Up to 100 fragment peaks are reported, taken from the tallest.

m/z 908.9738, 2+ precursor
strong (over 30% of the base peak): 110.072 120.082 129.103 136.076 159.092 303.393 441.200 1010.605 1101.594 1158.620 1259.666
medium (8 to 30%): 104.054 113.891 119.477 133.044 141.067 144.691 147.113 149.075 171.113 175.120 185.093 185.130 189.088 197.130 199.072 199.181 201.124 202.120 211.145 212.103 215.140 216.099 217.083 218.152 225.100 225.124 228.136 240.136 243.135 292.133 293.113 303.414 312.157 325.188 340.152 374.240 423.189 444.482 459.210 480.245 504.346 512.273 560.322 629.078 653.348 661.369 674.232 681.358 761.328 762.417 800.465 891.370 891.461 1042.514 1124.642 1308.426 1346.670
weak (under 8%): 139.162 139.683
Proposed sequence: ELDTVTGPLETTWGVAK
Certainty: 0.99
Chemical formula: C81H129N19O28
Monoisotopic mass: 1815.9254 Da
Precursor mass error: +4.2 ppm
Backbone bonds with an ion: 12 of 16
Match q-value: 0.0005
Protein: LD37516p (Dmel\CG11771, Q9VC06)
Residues: 102-118
Protein's organism: Drosophila melanogaster
Observed mass: 1815.933 Da
Marked peaks:
1259.666,y12
1158.620,y11
1101.594,y10
129.103,y1-H2O
441.200,b4-H2O
159.092,imm(W)
225.124,b2-H2O
147.113,y1
201.124,y2-NH3
459.210,b4
215.140,a2
560.322,y5
374.240,y4
340.152,b3-H2O
891.461,y8
762.417,y7
661.369,y6
228.136,internal GVA
218.152,y2
243.135,b2

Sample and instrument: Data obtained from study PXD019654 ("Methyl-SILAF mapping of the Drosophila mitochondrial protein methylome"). Source organism: Drosophila melanogaster. Protein digestion was performed with trypsin. The experiment used HCD for fragmentation.